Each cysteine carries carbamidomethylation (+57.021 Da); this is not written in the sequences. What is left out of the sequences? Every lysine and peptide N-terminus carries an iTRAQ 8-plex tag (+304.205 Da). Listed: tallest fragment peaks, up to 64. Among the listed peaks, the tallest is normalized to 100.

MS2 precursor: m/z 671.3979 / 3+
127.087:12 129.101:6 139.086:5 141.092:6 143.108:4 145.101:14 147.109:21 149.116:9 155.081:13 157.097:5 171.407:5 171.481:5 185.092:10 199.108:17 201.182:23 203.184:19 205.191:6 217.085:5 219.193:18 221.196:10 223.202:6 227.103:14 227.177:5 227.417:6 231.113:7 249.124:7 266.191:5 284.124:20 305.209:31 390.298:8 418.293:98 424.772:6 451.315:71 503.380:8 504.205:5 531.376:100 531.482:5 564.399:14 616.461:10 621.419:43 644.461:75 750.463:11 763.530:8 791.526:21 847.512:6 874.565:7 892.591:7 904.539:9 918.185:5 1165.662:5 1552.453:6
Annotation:
  451.32 y1
  564.40 y2
  621.42 y3
  750.46 y4
  847.51 y5
  904.54 y6
  418.29 b1
  531.38 b2
  644.46 b3
  791.53 b4
  1165.66 b8
  874.57 b5-H2O
  390.30 a1
  503.38 a2
  616.46 a3
  763.53 a4
  127.09 int GP-CO
  155.08 int GP
  199.11 int PE-CO
  227.10 int PE
  249.12 int FT
  284.12 int GPE
  305.21 tag ion
Candidates, best first: {"ILLFTTDGPEGLK": "99%"}
Modifications: only the fixed ones
Elemental formula: C79[13C]14H154N20[15N]2O26
Monoisotopic mass: 2011.1815 Da
Mass error: -4.8 ppm
Intensity explained: 72%
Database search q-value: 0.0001
Taxon: Capra hircus
Neutral mass: 2011.172 Da

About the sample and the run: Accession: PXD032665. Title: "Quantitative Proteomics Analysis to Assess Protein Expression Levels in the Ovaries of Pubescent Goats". In terms of species, the sample is from Capra hircus. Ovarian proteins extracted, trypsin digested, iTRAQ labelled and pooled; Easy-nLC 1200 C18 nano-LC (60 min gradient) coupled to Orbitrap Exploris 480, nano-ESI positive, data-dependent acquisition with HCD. Conditions of this sample: strain: Anhui white goat; material: ovary; itraq mix: prepubertal and pubertal ovaries. Protease: trypsin.